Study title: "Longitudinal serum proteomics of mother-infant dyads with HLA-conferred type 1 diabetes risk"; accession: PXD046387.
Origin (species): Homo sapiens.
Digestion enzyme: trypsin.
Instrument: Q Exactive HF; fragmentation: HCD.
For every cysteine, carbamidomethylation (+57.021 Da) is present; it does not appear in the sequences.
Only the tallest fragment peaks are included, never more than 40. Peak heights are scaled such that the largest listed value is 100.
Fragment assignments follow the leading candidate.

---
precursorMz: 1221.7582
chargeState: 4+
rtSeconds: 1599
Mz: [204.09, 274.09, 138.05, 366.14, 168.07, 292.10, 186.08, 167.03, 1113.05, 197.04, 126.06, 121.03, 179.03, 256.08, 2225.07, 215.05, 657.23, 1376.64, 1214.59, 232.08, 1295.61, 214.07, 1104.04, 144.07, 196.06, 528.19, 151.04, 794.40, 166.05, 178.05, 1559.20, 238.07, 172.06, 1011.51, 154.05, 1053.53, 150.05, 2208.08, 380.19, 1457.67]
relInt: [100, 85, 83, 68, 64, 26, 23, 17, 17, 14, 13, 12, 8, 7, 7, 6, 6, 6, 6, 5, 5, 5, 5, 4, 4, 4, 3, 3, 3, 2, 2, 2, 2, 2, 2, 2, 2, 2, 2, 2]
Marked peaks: nothing assigned
Leading candidate: none found
Observed mass: 4883.004 Da